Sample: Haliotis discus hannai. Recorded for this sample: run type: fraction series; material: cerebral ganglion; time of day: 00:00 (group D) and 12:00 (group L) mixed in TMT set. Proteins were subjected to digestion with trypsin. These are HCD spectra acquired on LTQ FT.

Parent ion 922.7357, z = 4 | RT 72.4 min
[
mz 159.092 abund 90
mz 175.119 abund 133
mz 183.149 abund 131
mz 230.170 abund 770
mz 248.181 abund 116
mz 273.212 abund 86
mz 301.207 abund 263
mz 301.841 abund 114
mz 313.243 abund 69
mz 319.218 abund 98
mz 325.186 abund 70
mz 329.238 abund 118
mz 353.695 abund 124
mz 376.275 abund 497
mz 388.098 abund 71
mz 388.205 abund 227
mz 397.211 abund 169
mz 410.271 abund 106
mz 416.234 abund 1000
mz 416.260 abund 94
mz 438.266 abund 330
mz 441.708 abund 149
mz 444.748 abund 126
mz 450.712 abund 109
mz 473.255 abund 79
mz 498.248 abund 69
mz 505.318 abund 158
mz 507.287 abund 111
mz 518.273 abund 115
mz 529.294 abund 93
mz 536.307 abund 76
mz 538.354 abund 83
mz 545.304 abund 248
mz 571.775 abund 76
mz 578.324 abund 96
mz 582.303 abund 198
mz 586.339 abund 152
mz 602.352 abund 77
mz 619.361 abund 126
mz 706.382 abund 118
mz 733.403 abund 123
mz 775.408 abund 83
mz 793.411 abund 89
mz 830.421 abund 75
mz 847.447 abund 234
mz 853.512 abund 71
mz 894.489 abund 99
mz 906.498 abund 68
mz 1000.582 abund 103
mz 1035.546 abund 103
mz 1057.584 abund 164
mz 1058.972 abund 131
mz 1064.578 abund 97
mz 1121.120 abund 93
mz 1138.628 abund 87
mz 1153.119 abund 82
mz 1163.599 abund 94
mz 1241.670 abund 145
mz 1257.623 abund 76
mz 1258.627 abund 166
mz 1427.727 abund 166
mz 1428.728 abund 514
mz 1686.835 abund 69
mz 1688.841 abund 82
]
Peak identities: none made
Likeliest peptide: none found